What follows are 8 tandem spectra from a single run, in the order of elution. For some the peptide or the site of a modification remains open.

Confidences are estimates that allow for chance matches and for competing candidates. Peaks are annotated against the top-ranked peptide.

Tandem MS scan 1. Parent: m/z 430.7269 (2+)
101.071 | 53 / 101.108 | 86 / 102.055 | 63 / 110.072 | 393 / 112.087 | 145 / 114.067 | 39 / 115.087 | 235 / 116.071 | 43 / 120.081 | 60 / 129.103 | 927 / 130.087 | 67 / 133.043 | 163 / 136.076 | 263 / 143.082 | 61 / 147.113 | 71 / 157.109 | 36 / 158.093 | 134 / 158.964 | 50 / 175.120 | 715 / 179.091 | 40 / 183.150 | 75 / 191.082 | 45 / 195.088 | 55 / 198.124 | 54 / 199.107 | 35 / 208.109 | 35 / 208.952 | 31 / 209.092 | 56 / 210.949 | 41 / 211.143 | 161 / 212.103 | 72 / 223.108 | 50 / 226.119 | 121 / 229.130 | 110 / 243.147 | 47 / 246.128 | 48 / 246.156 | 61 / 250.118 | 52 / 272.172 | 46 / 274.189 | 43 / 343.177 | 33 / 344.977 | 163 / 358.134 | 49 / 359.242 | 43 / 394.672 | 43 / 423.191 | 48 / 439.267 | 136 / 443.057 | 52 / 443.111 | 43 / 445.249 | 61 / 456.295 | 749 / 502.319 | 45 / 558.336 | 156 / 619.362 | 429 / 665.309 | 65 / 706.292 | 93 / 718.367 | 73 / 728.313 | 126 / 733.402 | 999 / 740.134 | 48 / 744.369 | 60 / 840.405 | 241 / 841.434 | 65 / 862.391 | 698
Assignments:
101.071: immonium Q
112.087: immonium R-NH3
115.087: a2
133.043: immonium C(cam)
143.082: b2
157.109: y1-H2O
158.093: y1-NH3
175.120: y1
229.130: y2-NH3
246.156: y2
445.249: y4
558.336: y5
718.367: y6
Putative IDs:
* AAC(+57.02)IQAAR, probability 0.75
Measured neutral mass: 859.439 Da

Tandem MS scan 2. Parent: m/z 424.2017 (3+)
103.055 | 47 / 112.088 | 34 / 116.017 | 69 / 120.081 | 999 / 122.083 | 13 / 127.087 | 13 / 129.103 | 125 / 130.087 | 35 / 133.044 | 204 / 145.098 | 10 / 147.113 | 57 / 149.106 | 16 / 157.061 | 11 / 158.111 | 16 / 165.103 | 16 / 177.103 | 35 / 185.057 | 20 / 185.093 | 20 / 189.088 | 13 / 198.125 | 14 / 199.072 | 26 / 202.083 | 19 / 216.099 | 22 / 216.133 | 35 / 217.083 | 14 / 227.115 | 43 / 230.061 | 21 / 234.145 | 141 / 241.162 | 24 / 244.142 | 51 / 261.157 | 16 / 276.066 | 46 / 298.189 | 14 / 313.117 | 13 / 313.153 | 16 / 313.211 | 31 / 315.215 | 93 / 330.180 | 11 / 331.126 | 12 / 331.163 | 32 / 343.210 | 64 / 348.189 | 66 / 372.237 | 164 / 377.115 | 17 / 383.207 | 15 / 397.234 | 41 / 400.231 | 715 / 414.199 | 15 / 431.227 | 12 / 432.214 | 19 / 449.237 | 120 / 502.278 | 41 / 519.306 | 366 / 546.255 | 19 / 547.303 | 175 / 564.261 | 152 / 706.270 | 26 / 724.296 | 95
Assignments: none made
Putative IDs: unknown
Measured neutral mass: 1269.583 Da

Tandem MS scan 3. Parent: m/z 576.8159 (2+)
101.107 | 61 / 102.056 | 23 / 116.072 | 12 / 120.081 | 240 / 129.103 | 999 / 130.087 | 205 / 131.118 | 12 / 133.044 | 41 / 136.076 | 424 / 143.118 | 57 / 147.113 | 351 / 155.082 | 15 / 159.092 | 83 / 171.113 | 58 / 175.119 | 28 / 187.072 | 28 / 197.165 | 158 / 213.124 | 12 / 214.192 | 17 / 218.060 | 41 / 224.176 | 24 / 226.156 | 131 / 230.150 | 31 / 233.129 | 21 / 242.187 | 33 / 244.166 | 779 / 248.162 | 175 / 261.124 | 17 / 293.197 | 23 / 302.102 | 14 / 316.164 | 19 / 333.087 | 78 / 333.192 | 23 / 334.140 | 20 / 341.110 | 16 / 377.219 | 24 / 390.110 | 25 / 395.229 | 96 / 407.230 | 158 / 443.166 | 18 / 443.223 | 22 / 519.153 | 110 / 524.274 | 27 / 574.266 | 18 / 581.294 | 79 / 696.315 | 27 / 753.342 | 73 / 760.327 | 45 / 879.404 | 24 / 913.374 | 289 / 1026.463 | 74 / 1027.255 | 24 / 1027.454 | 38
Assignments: none made
Putative IDs: unknown
Measured neutral mass: 1151.617 Da
Some peaks fit a peptide that may have been co-isolated: KIC(+57.02)GDGEFTK, 2+, precursor 577.78. Ions: y1 147.113, b2 242.187, y2 248.162, y3 395.229, y4 524.274, b5 574.266, y5 581.294, y6 696.315, y7 753.342, b7 760.327, y8 913.374, y9 1026.463

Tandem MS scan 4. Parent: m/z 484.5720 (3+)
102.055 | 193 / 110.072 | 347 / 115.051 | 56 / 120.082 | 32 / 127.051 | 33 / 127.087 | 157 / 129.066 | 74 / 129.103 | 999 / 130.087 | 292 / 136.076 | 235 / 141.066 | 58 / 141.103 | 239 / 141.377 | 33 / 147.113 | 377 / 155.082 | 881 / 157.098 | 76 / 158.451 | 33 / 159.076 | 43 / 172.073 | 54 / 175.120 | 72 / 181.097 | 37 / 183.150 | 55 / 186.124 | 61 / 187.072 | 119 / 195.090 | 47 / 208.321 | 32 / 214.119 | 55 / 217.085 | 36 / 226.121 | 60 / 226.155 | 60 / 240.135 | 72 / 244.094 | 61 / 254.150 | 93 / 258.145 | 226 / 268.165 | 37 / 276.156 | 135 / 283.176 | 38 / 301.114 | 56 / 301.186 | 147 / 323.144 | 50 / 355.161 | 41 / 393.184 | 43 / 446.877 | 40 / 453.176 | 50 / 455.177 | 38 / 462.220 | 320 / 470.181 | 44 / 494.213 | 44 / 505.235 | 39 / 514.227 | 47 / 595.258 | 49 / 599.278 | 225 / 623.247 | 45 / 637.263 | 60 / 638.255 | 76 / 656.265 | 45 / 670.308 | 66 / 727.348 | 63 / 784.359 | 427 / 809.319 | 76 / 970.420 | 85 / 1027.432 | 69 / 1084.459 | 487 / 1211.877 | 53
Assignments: none made
Putative IDs: none found
Measured neutral mass: 1450.694 Da

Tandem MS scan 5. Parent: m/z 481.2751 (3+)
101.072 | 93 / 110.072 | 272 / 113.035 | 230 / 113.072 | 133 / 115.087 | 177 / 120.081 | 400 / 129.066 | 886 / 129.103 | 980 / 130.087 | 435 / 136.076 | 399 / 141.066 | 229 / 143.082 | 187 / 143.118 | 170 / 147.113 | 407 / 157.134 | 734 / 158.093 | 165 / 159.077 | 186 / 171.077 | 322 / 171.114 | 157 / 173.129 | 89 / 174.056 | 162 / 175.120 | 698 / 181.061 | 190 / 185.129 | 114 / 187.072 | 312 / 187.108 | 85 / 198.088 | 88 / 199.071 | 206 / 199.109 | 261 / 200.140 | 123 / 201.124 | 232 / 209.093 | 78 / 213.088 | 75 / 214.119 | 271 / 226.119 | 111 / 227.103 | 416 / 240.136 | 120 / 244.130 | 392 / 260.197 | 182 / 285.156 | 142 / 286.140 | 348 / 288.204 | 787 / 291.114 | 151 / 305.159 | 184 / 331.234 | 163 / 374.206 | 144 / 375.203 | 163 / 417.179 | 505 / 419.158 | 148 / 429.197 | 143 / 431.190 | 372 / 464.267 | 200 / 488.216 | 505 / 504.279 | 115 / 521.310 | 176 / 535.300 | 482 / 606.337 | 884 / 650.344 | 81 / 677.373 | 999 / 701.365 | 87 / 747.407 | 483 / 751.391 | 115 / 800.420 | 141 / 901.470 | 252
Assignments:
157.134: a2
158.093: y1-NH3
175.120: y1
185.129: b2
285.156: y5-H2O 2+
288.204: y2
677.373: y12-NH3 2+
701.365: y6
800.420: y7
901.470: y8
Putative IDs:
* AILDKTVNSPDIR, probability 0.70
Measured neutral mass: 1440.803 Da

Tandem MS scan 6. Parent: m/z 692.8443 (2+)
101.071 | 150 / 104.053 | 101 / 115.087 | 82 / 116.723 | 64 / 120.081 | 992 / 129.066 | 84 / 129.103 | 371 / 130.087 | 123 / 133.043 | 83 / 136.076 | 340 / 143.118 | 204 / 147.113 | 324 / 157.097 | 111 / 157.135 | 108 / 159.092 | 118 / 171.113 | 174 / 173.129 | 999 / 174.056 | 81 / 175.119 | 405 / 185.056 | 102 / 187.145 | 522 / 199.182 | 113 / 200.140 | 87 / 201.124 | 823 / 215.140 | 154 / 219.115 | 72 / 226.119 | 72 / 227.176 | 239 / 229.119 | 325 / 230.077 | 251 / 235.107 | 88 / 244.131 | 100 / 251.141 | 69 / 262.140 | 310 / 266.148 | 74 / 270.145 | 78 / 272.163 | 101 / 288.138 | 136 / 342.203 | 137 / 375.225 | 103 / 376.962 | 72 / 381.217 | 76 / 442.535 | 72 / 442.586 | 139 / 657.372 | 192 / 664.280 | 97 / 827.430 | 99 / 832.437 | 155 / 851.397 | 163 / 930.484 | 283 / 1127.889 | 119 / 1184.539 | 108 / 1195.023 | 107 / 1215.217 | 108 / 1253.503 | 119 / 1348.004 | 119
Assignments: none made
Putative IDs: not identified
Measured neutral mass: 1383.674 Da

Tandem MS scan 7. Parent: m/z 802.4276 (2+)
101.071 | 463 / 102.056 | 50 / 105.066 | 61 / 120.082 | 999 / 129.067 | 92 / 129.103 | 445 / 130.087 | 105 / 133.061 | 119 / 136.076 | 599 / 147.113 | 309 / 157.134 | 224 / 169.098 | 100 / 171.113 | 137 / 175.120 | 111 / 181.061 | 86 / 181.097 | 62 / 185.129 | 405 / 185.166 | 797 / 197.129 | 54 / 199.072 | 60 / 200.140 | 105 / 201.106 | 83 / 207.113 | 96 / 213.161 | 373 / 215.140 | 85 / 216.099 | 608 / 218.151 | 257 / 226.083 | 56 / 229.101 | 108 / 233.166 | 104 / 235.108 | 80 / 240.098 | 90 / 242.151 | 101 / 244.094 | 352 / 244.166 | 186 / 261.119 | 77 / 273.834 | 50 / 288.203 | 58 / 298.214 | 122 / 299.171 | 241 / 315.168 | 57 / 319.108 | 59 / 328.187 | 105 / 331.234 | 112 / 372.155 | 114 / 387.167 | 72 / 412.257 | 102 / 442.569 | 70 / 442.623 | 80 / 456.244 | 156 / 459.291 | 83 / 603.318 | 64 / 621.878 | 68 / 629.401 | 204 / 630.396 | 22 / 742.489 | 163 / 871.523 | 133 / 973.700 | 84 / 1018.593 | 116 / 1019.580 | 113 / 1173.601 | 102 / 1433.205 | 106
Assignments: none made
Putative IDs: unidentified
Measured neutral mass: 1602.841 Da
Some peaks fit a peptide that may have been co-isolated: VIDQQFEIGLQIAK, 2+, precursor 801.45. Ions: y1 147.113, b2 213.161, y2 218.151, b3 328.187, y3 331.234, b4 456.244, y4 459.291, y6 629.401, y8 871.523, y9 1018.593

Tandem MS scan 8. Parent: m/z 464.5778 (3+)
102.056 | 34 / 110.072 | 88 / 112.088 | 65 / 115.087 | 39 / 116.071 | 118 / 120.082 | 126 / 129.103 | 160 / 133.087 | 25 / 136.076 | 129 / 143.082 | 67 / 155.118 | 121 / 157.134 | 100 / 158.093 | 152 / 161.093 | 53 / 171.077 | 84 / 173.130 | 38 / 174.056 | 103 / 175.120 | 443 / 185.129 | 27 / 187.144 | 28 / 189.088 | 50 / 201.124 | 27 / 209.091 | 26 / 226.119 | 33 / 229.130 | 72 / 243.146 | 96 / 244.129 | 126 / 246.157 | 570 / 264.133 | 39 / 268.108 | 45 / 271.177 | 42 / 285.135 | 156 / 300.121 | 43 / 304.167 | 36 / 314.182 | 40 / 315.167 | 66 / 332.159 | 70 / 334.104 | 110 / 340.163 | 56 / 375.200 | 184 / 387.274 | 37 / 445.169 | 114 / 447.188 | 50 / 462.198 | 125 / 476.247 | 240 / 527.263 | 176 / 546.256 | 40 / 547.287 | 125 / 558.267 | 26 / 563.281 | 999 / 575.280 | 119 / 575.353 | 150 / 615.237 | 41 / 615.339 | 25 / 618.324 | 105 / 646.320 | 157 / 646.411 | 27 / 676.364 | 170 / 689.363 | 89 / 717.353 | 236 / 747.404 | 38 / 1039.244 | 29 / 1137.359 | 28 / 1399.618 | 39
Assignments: none made
Putative IDs: no reliable match
Measured neutral mass: 1390.712 Da

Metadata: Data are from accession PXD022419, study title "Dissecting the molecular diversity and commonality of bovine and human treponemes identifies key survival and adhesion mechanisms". Recorded for this sample: organism: Treponema sp. T19; material: cell pellet. Proteins were proteolysed with trypsin. The measurements were made on Q Exactive.